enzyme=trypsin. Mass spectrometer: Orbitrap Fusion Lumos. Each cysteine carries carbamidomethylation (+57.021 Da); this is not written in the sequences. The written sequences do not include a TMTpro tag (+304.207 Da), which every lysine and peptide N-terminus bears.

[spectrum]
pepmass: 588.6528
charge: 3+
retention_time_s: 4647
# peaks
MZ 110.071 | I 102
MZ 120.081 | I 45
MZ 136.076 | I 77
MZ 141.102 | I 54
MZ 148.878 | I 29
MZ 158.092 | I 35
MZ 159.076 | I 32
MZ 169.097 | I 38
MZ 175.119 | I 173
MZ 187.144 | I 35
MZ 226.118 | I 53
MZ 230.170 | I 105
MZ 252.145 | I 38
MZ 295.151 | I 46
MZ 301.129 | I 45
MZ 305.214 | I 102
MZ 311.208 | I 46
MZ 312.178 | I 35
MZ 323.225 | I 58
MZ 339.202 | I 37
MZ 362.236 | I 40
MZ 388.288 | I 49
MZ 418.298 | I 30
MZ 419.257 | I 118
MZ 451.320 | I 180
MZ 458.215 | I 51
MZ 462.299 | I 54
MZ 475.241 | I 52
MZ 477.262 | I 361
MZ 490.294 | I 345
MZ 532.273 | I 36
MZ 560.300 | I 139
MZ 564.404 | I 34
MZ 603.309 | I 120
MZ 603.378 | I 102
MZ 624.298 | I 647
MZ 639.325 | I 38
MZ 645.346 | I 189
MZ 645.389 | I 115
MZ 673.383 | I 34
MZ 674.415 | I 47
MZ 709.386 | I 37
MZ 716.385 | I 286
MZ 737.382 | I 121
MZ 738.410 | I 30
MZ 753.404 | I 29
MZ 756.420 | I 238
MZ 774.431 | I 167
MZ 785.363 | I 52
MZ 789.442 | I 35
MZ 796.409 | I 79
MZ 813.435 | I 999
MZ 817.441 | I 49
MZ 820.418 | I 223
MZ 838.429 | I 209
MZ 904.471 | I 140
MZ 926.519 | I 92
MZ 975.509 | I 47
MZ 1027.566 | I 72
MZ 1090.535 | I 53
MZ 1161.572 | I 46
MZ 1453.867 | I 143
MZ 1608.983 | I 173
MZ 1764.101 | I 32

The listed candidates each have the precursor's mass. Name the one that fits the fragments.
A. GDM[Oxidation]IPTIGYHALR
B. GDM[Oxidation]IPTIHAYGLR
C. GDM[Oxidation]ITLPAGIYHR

Select C (GDM[Oxidation]ITLPAGIYHR).

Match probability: 99%
Ion assignments:
mz,ion
813.435,y7
624.298,b3
477.262,b2
716.385,y6
820.418,b5-H2O
838.429,b5
645.346,y5
175.119,y1
774.431,b5-CH4SO
560.300,b3-CH4SO
737.382,b4
305.214,cleaved tag
110.071,immonium H
926.519,y8
796.409,y7-NH3
136.076,immonium Y
1027.566,y9
141.102,internal PA-CO
226.118,internal PAG
475.241,y3
458.215,y3-NH3
295.151,y2-NH3
301.129,internal YH
362.236,b1
639.325,internal PAGIYH
169.097,internal PA
709.386,a4
339.202,internal LPAG
312.178,y2
158.092,y1-NH3
673.383,b4-CH4SO